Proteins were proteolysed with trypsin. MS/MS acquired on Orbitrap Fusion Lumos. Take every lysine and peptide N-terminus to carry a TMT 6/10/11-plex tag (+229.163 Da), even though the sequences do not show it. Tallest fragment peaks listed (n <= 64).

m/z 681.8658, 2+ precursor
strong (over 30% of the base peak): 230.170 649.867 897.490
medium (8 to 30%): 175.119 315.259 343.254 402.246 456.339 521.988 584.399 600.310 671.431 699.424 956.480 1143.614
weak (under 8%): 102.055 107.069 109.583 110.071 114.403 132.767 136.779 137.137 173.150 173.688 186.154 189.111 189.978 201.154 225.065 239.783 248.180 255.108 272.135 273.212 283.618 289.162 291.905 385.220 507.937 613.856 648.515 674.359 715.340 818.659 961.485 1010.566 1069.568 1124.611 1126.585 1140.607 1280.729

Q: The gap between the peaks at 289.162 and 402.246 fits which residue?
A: Between the peaks lies a gap of 113.084, matching leucine or isoleucine (L/I), for which the residue mass is 113.084.

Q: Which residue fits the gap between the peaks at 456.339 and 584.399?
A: Measured gap 128.060 versus residue mass 128.059: a match to glutamine (Q).

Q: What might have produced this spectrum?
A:
* LLQDM[+15.9949]DINR: 0.99

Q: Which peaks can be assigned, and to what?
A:
  175.119 y1
  230.170 whole tag
  272.135 y2-NH3
  289.162 y2
  315.259 a1
  343.254 b1
  385.220 y3-NH3
  402.246 y3
  456.339 b2
  584.399 b3
  600.310 y5-CH4SO
  649.867 precursor-CH4SO++
  671.431 a4
  699.424 b4
  715.340 y6-CH4SO
  897.490 b6-CH4SO
  956.480 y8-CH4SO
  961.485 b6
  1010.566 b7-CH4SO
  1124.611 b8-CH4SO

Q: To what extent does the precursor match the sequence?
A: The deviation from the calculated m/z of 681.8661 is -0.4 ppm.